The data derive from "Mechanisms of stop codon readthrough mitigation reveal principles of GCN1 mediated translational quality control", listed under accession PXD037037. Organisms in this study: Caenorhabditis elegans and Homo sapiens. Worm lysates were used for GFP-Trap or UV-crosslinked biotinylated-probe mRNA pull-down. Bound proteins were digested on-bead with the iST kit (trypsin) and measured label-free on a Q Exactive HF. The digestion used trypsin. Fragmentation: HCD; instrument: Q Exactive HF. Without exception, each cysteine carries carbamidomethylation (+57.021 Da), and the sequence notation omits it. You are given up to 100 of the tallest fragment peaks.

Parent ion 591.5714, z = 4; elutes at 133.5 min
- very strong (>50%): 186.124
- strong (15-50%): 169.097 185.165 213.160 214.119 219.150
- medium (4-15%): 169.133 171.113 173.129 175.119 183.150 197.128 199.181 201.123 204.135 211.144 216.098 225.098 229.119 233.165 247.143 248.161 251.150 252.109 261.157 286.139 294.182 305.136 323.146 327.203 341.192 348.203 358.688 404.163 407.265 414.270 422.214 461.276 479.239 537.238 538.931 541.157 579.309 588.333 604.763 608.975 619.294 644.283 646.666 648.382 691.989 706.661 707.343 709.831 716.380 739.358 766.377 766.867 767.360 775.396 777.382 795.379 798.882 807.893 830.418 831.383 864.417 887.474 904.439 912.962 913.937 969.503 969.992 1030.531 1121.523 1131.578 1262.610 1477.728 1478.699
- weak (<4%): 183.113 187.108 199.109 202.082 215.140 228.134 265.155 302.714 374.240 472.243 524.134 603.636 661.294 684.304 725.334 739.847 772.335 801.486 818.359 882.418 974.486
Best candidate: NVIVLPLHSQMTSINHGDIFK
Confidence in the match: 99%
Molecular formula: C106H171N29O30S | Calculated mass: 2362.2467 Da | Precursor mass error: +4.1 ppm | Share of listed intensity explained: 39% | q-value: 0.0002 | Protein: Probable ATP-dependent RNA helicase spindle-E (ythc-2, Q20644)
Identified fragments: {"294.182": "y2", "407.265": "y3", "204.135": "y3(2+)", "579.309": "y5", "716.380": "y6", "358.688": "y6(2+)", "830.418": "y7", "1030.531": "y9", "1131.578": "y10", "1262.610": "y11", "1477.728": "y13", "739.358": "y13(2+)", "807.893": "y14(2+)", "538.931": "y14(3+)", "864.417": "y15(2+)", "912.962": "y16(2+)", "608.975": "y16(3+)", "969.503": "y17(2+)", "646.666": "y17(3+)", "214.119": "b2", "327.203": "b3", "798.882": "y14-H2O(2+)", "904.439": "y16-NH3(2+)", "969.992": "b18-H2O(2+)", "186.124": "a2", "286.139": "int(GDI)", "348.203": "int(PLH)"}
Likely interfering peptide: HNAVGIDLGTTYSCVGVFMHGK (4+, m/z 591.54): b2 252.109, b3 323.146, y3 341.192, b4 422.214, b5 479.239, b7 707.343, y7 775.396, y10 1121.523